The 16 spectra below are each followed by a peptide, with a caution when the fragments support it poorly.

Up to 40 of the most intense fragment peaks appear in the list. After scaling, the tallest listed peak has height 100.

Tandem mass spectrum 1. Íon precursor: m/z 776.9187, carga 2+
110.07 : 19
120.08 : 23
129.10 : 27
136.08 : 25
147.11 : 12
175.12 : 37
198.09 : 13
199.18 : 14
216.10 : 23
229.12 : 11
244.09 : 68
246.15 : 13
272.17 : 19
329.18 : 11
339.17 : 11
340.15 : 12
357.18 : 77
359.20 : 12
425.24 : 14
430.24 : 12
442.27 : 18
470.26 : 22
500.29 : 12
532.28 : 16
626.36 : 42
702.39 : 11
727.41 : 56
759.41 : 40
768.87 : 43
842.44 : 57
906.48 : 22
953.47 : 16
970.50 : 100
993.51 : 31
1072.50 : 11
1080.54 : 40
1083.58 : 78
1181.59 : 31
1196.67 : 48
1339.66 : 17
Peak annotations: 175.12 [y1 +R]; 272.17 [y2 +P]; 359.20 [y3 +S]; 430.24 [y4 +A]; 626.36 [y6 +PV]; 727.41 [y7 +T]; 842.44 [y8 +D]; 970.50 [y9 +Q]; 1083.58 [y10 +L]; 1196.67 [y11 +L]; 229.12 [b2 +IN[Deamidated]]; 357.18 [b3 +Q]; 470.26 [b4 +L]; 953.47 [y9-17]; 339.17 [b3-18]; 340.15 [b3-17]; 329.18 [a3]; 442.27 [a4]; 216.10 [N[Deamidated]Q-28 internal]; 244.09 [N[Deamidated]Q internal]
Proposed peptide: IN[Deamidated]QLLQDTPVASPR (very high)

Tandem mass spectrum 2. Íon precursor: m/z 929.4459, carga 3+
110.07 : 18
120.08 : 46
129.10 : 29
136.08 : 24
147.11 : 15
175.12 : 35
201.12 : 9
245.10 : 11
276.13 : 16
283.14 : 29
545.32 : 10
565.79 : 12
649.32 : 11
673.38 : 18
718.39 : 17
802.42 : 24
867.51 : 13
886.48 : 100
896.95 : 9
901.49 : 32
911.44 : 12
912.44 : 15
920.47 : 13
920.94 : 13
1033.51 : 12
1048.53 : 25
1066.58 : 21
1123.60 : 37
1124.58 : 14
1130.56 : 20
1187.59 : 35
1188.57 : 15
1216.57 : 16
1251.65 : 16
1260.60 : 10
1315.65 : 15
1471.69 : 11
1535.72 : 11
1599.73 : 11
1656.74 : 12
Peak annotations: 175.12 [y1 +R]; 718.39 [y6]; 886.48 [y8 +PA]; 1033.51 [y9 +M[Oxidation]]; 1130.56 [y10 +P]; 565.79 [y10^2+]; 1187.59 [y11 +G]; 1315.65 [y12 +Q]; 545.32 [b4]; 673.38 [b5 +Q]; 802.42 [b6 +E]; 901.49 [b7 +V]; 1471.69 [b11]; 1599.73 [b12 +Q]; 1656.74 [b13 +G]; 1066.58 [y10-64]; 1123.60 [y11-64]; 1251.65 [y12-64]; 649.32 [y12-18^2+]; 245.10 [PM[Oxidation] internal]; 276.13 [FQ internal]; 120.08 [imm. F]
Proposed peptide: RFQLQEVMM[Dioxidation]EFQGPM[Oxidation]PAGMLIER (low); else RFQLQEVM[Dioxidation]MEFQGPM[Oxidation]PAGMLIER (low)
Positional isomers that this scan does not fully resolve.

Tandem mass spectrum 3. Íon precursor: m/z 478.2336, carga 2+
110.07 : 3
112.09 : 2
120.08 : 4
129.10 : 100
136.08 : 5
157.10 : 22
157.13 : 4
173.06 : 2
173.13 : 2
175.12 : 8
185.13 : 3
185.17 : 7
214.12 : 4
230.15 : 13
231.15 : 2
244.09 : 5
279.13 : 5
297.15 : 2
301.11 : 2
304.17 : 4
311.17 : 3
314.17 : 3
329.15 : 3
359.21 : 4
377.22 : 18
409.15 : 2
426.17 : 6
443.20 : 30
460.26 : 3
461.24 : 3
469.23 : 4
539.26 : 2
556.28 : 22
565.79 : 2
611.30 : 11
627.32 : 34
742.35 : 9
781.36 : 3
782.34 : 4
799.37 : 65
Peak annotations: 175.12 [y1 +R]; 443.20 [y4 +NN[Ammonia-loss]G]; 556.28 [y5 +I]; 742.35 [y7 +DA]; 799.37 [y8 +G]; 157.10 [b2 +GV]; 214.12 [b3 +G]; 329.15 [b4 +D]; 426.17 [y4-17]; 539.26 [y5-17]; 782.34 [y8-17]; 129.10 [a2]; 469.23 [prec-18^2+]; 157.13 [AI-28 internal]; 173.06 [GD internal]; 185.13 [AI internal]; 244.09 [GDA internal]; 112.09 [imm. R-17]
Proposed peptide: GVGDAINN[Ammonia-loss]GR (very low); else GVGDAIN[Ammonia-loss]NGR (very low)
Positional isomers that this scan does not fully resolve.

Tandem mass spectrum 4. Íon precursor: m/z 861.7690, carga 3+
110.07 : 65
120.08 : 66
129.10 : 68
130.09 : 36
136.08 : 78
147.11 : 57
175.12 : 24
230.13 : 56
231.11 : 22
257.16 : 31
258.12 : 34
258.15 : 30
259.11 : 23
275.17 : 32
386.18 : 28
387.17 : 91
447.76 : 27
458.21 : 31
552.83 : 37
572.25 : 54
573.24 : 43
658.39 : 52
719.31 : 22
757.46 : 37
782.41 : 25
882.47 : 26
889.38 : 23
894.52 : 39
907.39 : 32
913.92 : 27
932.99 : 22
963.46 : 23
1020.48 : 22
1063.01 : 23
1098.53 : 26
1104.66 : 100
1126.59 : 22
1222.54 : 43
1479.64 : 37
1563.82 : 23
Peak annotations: 147.11 [y1 +K]; 275.17 [y2 +Q]; 658.39 [y6]; 757.46 [y7 +V]; 894.52 [y8 +H]; 447.76 [y8^2+]; 1104.66 [y10 +PL]; 552.83 [y10^2+]; 1563.82 [y14]; 782.41 [y14^2+]; 882.47 [y16^2+ +SL]; 932.99 [y17^2+ +T]; 572.25 [b5]; 719.31 [b6 +F]; 907.39 [b8 +TS]; 1020.48 [b9 +L]; 1222.54 [b11 +SD]; 1479.64 [b13 +QE]; 913.92 [b16^2+ +PLH]; 963.46 [b17^2+ +V]; 1063.01 [b19^2+ +AQ]; 1098.53 [b20^2+ +A]; 129.10 [y1-18]; 130.09 [y1-17]; 257.16 [y2-18]; 258.15 [y2-17]; 259.11 [b2-17]; 386.18 [b3-18]; 387.17 [b3-17]; 458.21 [b4-17]; 889.38 [b8-18]; 110.07 [imm. H]; 120.08 [imm. F]
Proposed peptide: QFQAD[Dehydrated]FTSLSDQEPLHVAQALQK (low); else QFQADFT[Dehydrated]SLSDQEPLHVAQALQK (very low)
Positional isomers that this scan does not fully resolve.

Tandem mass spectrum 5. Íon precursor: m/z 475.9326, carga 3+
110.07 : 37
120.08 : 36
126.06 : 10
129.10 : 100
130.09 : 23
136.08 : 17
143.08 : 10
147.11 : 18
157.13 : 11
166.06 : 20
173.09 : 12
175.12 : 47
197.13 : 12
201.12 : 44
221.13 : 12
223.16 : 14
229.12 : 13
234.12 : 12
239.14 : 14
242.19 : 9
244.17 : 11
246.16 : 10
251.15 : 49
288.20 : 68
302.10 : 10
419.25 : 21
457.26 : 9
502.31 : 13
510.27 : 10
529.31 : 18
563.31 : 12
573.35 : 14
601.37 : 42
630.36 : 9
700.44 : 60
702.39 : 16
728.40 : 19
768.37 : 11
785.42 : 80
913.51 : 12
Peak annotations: none made
Proposed peptide: no confident match

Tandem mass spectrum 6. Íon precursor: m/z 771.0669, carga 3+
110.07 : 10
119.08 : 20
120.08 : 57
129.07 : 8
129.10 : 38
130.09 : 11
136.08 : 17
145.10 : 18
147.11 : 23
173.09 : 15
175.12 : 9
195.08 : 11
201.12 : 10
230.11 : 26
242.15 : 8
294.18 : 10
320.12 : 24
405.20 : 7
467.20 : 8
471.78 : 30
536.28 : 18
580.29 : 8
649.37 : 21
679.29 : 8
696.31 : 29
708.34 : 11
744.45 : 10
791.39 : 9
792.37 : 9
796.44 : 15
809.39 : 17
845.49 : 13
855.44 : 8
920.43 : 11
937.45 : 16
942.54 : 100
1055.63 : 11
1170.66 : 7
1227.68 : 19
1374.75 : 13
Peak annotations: 147.11 [y1 +K]; 294.18 [y2 +F]; 744.45 [y6]; 845.49 [y7 +T]; 942.54 [y8 +P]; 471.78 [y8^2+]; 1055.63 [y9 +I]; 1170.66 [y10 +D]; 1227.68 [y11 +G]; 1374.75 [y12 +F]; 230.11 [b2 +TQ]; 696.31 [b7]; 809.39 [b8 +L]; 405.20 [b8^2+]; 937.45 [b9 +Q]; 129.10 [y1-18]; 130.09 [y1-17]; 679.29 [b7-17]; 791.39 [b8-18]; 792.37 [b8-17]; 920.43 [b9-17]; 129.07 [GA internal]; 242.15 [LQ internal]; 320.12 [FGD internal]; 467.20 [QANH[Oxidation] internal]; 536.28 [PTSHL internal]; 649.37 [PTSHLL internal]; 110.07 [imm. H]; 120.08 [imm. F]
Proposed peptide: TQANH[Oxidation]GALQFGDIPTSHLLFK (moderate)

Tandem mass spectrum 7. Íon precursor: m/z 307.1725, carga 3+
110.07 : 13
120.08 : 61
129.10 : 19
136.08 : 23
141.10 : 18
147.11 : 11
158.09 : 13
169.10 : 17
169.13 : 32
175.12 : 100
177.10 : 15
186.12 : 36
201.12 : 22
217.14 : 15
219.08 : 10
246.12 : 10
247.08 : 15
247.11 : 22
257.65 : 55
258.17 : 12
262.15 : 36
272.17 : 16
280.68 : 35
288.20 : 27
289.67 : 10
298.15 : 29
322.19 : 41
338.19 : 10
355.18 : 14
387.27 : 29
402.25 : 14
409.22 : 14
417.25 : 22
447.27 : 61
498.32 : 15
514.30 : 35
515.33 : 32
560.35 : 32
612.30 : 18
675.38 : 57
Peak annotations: 175.12 [y1 +R]; 262.15 [y2 +S]; 447.27 [y3 +K[Carbamidomethyl]]; 560.35 [y4 +I]; 280.68 [y4^2+]; 675.38 [y5 +D]; 338.19 [y5^2+]; 158.09 [y1-17]; 217.14 [a2]
Proposed peptide: LMDIK[Carbamidomethyl]SR (high)

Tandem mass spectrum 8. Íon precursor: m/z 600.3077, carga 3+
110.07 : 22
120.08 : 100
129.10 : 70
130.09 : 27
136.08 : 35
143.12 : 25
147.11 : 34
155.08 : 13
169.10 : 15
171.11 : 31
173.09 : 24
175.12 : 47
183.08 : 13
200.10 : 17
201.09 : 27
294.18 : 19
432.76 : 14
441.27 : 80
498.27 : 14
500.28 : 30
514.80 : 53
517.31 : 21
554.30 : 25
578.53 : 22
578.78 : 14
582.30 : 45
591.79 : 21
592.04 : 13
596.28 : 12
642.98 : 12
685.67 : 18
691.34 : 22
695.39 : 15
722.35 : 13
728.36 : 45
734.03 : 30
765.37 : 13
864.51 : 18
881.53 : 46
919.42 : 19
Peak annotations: 147.11 [y1 +K]; 294.18 [y2 +F]; 554.30 [y4 +PY]; 919.42 [y7 +DYS]; 582.30 [b5]; 695.39 [b6 +I]; 498.27 [b8^2+ +K[Carbamidomethyl]D]; 129.10 [y1-18]; 130.09 [y1-17]; 120.08 [imm. F]; 136.08 [imm. Y]
Proposed peptide: QRPAEIK[Carbamidomethyl]DYSPYFK (moderate)

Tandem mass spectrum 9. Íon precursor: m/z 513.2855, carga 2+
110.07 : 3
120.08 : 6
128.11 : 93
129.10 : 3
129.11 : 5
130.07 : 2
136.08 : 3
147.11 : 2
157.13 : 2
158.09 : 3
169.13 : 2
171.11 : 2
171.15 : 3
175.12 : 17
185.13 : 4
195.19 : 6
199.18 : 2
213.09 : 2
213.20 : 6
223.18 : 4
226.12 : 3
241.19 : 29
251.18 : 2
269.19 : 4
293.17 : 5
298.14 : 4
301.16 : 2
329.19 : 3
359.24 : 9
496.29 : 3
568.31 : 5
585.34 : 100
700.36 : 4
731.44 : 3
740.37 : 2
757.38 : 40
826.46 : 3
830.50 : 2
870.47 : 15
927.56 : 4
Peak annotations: 175.12 [y1 +R]; 359.24 [y3 +AL]; 585.34 [y5 +PE]; 293.17 [y5^2+]; 700.36 [y6 +D]; 757.38 [y7 +G]; 870.47 [y8 +L]; 269.19 [b2 +[Acetyl]-IL]; 158.09 [y1-17]; 568.31 [y5-17]; 251.18 [b2-18]; 128.11 [a1]; 241.19 [a2]; 157.13 [AL-28 internal]; 171.11 [LG internal]; 185.13 [AL internal]; 213.09 [DP internal]; 298.14 [PEA internal]; 129.11 [imm. R]
Proposed peptide: [Acetyl]-ILGDPEALR (high)

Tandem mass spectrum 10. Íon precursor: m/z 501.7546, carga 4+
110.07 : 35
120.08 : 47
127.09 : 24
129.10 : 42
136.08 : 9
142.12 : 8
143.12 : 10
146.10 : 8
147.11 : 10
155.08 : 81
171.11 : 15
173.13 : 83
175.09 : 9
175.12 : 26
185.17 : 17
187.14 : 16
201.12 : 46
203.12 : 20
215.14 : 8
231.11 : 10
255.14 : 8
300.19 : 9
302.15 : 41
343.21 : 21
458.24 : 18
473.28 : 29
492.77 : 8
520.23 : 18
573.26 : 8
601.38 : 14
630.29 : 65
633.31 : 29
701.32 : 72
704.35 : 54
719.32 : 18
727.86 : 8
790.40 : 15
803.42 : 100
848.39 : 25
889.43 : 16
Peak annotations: 175.12 [y1 +R]; 473.28 [y4 +AVQ]; 601.38 [y5 +K]; 727.86 [y12^2+]; 215.14 [b2 +IT]; 187.14 [a2]; 110.07 [imm. H]; 120.08 [imm. F]
Proposed peptide: ITSTFHQDVDGW[Oxidation]KAVQR (very low); else ITSTFH[Oxidation]QDVDGWKAVQR (very low)
Positional isomers that this scan does not fully resolve.

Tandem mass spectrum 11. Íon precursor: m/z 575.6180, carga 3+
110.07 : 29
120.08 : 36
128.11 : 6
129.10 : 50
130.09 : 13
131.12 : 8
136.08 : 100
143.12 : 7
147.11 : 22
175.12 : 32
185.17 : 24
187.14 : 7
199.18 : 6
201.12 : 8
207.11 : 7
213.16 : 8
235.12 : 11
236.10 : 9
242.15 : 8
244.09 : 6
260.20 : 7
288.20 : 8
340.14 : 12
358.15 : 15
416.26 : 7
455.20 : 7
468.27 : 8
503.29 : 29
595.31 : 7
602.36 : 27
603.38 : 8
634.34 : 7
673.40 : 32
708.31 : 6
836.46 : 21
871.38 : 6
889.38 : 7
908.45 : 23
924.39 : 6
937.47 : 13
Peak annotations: 175.12 [y1 +R]; 288.20 [y2 +L]; 416.26 [y3 +Q]; 503.29 [y4 +S]; 602.36 [y5 +V]; 673.40 [y6 +A]; 836.46 [y7 +Y]; 358.15 [b3 +GYH]; 455.20 [b4 +P]; 889.38 [b8]; 340.14 [b3-18]; 708.31 [b7-18]; 871.38 [b8-18]; 235.12 [HP internal]; 242.15 [QL internal]; 110.07 [imm. H]; 136.08 [imm. Y]
Proposed peptide: GYHPP[Oxidation]SAYYAVSQLR (low); else GYHP[Oxidation]PSAYYAVSQLR (very low)
Positional isomers that this scan does not fully resolve.

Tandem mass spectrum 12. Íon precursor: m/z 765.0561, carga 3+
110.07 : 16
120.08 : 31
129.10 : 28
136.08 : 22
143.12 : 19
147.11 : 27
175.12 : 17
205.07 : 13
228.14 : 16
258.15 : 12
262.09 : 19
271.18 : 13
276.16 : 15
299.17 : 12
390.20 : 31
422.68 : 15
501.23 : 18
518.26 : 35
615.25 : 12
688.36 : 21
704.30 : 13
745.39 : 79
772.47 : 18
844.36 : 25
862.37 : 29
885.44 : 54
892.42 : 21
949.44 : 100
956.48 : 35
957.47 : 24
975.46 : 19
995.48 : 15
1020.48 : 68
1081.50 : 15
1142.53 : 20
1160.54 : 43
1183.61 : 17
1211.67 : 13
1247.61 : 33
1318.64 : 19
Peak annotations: none made
Proposed peptide: not identified

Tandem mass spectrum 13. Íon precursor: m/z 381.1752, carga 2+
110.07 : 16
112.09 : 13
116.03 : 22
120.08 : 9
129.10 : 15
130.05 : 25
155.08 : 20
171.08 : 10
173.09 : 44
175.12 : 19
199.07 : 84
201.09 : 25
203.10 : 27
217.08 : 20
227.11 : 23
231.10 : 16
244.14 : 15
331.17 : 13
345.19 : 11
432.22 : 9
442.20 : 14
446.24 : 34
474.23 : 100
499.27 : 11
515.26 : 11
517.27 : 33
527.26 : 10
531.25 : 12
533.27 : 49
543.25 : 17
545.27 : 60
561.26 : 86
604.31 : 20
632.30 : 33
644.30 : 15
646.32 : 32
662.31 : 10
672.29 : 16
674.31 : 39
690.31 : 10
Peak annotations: 545.27 [y5]; 646.32 [y6 +T]; 217.08 [b2 +DT]; 129.10 [y1-18]; 527.26 [y5-18]; 199.07 [b2-18]; 110.07 [imm. H]
Proposed peptide: DTSTGH[Oxidation]K (very low)

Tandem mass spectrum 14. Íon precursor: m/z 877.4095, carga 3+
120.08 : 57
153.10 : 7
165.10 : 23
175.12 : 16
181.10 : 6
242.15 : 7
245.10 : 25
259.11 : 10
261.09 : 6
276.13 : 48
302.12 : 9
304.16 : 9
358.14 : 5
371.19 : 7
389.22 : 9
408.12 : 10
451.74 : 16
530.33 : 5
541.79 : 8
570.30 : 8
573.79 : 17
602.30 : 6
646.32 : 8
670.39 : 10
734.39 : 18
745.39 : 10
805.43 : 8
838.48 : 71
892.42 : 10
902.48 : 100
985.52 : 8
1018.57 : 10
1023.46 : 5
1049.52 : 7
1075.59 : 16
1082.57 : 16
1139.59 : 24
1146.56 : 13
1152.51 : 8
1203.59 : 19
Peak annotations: 175.12 [y1 +R]; 304.16 [y2 +E]; 530.33 [y4 +LI]; 1049.52 [y9]; 1146.56 [y10 +P]; 573.79 [y10^2+]; 1203.59 [y11 +G]; 602.30 [y11^2+]; 276.13 [b2 +FQ]; 389.22 [b3 +L]; 646.32 [b5 +QE]; 745.39 [b6 +V]; 892.42 [b7 +M[Oxidation]]; 1023.46 [b8 +M]; 1152.51 [b9 +E]; 259.11 [b2-17]; 371.19 [LQE internal]; 120.08 [imm. F]
Proposed peptide: FQLQEVM[Oxidation]MEFQGPMPAGM[Dioxidation]LIER (low); else FQLQEVM[Oxidation]MEFQGPM[Dioxidation]PAGMLIER (very low); else FQLQEVMM[Oxidation]EFQGPMPAGM[Dioxidation]LIER (very low)
Positional isomers that this scan does not fully resolve.

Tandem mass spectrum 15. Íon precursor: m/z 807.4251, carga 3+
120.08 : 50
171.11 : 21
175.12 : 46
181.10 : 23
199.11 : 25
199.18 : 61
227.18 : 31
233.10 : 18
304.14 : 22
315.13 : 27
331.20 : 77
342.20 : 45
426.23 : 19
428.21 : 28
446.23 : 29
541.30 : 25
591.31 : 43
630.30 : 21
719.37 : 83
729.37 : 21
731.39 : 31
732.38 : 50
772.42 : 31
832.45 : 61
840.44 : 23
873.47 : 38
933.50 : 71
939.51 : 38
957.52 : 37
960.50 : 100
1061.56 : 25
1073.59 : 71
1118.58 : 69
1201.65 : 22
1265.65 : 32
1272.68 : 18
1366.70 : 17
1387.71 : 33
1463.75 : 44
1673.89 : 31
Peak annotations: 175.12 [y1 +R]; 591.31 [y5]; 719.37 [y6 +Q]; 832.45 [y7 +I]; 933.50 [y8 +T]; 1061.56 [y9 +Q]; 1118.58 [y10 +G]; 1265.65 [y11 +F]; 1366.70 [y12 +T]; 1463.75 [y13 +P]; 732.38 [y13^2+]; 426.23 [b4]; 731.39 [b7 +PHA]; 957.52 [b9 +P[Oxidation]I]; 939.51 [b9-18]; 171.11 [PT-28 internal]; 181.10 [PT-18 internal]; 199.11 [PT internal]; 120.08 [imm. F]
Proposed peptide: VPTQPHAP[Oxidation]IPTFGQTIQTTVDR (low); else VPTQP[Oxidation]HAPIPTFGQTIQTTVDR (very low); else VPTQPH[Oxidation]APIPTFGQTIQTTVDR (very low)
Positional isomers that this scan does not fully resolve.

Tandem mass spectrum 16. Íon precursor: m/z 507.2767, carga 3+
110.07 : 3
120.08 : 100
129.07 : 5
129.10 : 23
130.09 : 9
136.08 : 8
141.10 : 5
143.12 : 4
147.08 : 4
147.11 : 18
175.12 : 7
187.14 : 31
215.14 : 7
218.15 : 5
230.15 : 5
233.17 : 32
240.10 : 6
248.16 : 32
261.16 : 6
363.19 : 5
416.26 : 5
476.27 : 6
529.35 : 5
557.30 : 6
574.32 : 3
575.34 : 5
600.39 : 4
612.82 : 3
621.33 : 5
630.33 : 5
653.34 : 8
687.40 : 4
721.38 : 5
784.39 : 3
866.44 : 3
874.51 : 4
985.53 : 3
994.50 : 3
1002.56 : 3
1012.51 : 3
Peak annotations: 147.11 [y1 +K]; 248.16 [y2 +T]; 363.19 [y3 +D]; 476.27 [y4 +L]; 575.34 [y5 +V]; 874.51 [y7 +NK[Carbamidomethyl]]; 1002.56 [y8 +Q]; 630.33 [y10^2+ +EQ]; 261.16 [b2 +FL]; 129.10 [y1-18]; 130.09 [y1-17]; 230.15 [y2-18]; 985.53 [y8-17]; 557.30 [y9-17^2+]; 621.33 [y10-18^2+]; 233.17 [a2]; 120.08 [imm. F]
Proposed peptide: FLEQQNK[Carbamidomethyl]VLDTK (moderate)

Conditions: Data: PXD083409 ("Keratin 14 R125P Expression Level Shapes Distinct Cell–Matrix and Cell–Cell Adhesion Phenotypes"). Biological source: Homo sapiens. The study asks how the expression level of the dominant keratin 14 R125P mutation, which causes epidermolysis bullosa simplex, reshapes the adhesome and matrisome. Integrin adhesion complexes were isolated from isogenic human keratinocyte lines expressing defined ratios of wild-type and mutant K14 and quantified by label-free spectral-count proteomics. The proteins underwent trypsin digestion. The measurements were made on Q Exactive HF.